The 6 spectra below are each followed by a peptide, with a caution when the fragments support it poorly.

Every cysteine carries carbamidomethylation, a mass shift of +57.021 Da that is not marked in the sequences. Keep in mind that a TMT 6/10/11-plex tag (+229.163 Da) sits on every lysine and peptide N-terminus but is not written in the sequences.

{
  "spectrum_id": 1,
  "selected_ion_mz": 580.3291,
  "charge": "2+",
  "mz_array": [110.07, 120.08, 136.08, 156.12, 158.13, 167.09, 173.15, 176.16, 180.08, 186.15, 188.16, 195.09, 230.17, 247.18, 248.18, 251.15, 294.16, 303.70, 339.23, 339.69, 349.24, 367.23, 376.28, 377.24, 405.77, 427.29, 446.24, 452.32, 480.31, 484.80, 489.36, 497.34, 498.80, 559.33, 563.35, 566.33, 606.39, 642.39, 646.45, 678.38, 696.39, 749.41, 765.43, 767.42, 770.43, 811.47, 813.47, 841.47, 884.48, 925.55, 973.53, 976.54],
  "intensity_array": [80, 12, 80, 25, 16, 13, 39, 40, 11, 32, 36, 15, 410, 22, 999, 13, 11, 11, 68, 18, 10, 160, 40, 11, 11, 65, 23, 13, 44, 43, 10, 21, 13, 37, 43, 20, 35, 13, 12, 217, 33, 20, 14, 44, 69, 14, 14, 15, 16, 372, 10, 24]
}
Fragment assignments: no ion series assigned
Proposed sequence: unknown

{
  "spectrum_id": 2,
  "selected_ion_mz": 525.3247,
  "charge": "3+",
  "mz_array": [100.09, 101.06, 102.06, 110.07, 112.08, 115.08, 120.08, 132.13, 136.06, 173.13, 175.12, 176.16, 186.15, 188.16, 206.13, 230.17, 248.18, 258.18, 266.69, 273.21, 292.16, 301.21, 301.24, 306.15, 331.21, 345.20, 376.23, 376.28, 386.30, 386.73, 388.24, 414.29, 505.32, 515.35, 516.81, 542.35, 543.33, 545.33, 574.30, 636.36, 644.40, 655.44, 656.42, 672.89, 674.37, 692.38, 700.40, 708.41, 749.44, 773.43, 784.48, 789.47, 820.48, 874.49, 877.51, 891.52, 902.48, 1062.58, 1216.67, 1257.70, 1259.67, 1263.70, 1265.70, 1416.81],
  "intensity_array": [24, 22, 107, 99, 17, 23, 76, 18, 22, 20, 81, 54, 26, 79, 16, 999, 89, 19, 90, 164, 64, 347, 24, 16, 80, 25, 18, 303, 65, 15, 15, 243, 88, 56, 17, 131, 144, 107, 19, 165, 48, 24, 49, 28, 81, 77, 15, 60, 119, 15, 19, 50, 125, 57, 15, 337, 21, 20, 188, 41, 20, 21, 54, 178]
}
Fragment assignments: no ion series assigned
Proposed sequence: no reliable match

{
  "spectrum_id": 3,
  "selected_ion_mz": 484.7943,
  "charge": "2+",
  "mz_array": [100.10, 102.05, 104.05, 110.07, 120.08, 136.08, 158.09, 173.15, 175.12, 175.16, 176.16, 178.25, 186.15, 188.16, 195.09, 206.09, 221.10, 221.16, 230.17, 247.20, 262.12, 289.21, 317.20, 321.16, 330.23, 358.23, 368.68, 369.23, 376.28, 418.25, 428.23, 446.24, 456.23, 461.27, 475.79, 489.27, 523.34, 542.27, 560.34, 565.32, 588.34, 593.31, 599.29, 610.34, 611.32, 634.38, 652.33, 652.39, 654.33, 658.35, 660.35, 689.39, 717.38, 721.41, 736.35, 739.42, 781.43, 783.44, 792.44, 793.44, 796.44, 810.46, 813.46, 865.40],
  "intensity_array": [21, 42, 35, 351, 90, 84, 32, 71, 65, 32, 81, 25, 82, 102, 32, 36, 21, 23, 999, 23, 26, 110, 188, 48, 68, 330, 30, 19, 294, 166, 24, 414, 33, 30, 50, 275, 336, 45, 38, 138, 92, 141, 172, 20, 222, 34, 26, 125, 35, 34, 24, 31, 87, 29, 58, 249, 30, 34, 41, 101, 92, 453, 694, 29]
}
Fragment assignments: no ion series assigned
Proposed sequence: no reliable match

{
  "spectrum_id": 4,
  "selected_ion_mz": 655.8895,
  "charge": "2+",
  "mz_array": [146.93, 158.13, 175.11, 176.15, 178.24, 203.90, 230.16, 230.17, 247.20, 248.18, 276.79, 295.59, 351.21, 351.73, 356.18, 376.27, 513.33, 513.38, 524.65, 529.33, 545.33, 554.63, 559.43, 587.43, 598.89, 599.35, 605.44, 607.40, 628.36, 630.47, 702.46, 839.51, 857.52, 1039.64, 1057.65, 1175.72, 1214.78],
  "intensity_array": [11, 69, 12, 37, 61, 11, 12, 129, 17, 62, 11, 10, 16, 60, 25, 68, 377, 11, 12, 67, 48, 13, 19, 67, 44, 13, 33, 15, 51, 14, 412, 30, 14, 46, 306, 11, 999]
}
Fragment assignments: no ion series assigned
Proposed sequence: no reliable match

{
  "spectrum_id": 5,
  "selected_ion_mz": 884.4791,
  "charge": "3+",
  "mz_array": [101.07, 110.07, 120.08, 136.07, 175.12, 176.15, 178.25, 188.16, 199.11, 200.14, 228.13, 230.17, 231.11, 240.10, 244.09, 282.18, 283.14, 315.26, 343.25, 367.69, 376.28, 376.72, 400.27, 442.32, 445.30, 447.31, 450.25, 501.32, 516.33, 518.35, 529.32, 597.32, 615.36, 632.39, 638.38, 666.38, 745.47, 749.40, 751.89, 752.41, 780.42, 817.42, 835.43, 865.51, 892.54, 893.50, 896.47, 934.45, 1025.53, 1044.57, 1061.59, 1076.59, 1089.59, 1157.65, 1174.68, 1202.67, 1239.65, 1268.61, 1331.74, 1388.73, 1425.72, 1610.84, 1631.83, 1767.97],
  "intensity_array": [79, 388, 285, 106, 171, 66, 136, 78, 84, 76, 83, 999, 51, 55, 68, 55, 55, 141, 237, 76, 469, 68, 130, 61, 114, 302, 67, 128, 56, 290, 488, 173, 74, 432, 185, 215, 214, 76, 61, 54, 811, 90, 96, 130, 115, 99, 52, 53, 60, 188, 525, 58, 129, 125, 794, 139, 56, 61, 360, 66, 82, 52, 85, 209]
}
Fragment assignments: no ion series assigned
Proposed sequence: no peptide assigned

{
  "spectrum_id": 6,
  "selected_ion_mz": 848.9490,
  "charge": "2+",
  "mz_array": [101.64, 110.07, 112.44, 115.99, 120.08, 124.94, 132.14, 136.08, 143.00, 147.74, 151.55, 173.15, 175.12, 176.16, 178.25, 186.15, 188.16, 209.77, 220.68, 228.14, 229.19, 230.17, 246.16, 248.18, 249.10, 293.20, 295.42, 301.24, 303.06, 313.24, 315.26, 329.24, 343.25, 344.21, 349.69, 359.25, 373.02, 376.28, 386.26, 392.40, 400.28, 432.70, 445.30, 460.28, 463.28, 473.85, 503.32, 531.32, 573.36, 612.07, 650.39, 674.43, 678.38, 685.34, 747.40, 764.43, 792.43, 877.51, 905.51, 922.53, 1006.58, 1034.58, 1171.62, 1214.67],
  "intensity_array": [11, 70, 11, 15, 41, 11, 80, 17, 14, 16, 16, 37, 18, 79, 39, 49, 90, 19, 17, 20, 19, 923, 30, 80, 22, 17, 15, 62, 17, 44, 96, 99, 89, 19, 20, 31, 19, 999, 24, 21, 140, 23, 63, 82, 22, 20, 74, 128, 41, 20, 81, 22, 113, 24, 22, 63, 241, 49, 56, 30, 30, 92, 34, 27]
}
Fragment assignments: no ion series assigned
Proposed sequence: unassigned

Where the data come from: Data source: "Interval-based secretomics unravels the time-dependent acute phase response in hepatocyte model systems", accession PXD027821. The analysed material came from Homo sapiens. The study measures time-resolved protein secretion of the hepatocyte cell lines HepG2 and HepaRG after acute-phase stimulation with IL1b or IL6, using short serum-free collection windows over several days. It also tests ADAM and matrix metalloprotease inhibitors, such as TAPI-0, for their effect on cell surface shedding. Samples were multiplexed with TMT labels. Protease for the digest: trypsin. Data acquired on Q Exactive.